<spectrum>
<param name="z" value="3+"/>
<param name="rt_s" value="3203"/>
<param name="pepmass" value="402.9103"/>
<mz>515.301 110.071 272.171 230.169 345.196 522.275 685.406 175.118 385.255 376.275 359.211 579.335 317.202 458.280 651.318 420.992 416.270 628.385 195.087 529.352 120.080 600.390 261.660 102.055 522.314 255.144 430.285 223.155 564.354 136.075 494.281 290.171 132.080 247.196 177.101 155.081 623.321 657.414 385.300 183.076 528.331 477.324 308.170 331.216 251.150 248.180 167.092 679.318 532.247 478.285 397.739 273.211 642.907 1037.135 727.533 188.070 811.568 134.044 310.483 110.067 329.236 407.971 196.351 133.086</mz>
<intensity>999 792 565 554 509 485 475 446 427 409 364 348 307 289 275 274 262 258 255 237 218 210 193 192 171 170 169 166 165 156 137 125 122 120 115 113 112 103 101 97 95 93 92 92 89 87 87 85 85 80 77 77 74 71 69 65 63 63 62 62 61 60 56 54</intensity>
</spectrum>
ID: (tmt)-DLGLGHLPR (confidence 99%)
Modified residues: a TMT 6/10/11-plex tag on the N-terminus | Explained intensity: 59% | Backbone bonds with an ion: 8 of 8 | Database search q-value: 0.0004 | Neutral mass: 1205.709 Da
Fragment assignments:
ion	m/z
y1 +R	175.118
y2 +P	272.171
y3 +L	385.255
y4 +H	522.314
y4^2	261.660
y5 +G	579.335
y5^2	290.171
b1 +(tmt)-D	345.196
b2 +L	458.280
b3 +G	515.301
b4 +L	628.385
b5 +G	685.406
y2-17	255.144
a1	317.202
a2	430.285
a4	600.390
a5	657.414
int GH-28	167.092
int GH	195.087
int HL-28	223.155
int HL	251.150
int LGH	308.170
imm H	110.071
tag ion	230.169

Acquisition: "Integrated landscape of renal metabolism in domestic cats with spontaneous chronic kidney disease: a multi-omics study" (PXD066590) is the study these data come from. Sample species: Felis catus. The sample: material: kidney cortex. Proteins were subjected to digestion with trypsin. Acquisition was done on Orbitrap Fusion Lumos.